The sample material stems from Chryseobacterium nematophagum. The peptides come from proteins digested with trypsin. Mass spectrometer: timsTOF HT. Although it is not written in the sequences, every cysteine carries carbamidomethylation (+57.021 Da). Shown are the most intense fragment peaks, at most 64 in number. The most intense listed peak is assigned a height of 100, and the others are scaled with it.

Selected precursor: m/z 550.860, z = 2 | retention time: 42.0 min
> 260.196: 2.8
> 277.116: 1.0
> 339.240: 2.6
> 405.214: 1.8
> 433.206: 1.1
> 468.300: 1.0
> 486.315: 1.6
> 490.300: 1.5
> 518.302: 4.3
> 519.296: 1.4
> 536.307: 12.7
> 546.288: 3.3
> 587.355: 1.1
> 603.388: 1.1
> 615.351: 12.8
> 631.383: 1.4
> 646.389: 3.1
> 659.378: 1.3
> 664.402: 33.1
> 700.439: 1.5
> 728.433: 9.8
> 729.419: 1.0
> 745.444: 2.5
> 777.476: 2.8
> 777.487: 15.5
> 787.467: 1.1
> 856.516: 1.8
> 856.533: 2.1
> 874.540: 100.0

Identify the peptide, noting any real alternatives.
LIPIKFELK - 0.99

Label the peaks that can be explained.
y2 260.196, y4 536.307, y5 664.402, y6 777.487, y7 874.540, y4-H2O 518.302, y5-H2O 646.389, y7-H2O 856.533, FE internal 277.116, PIK internal 339.240, KFE internal 405.214, PIKFE internal 615.351, PIKFEL internal 728.433

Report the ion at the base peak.
At m/z 874.540: y7, corresponding to the last 7 residues (PIKFELK), charge 1+.

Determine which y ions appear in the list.
y2, y4, y5, y6 and y7.

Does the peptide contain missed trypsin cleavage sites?
n = 1; after K5.

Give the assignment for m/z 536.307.
m/z 536.307 is y4: the last 4 residues (FELK), charge 1+.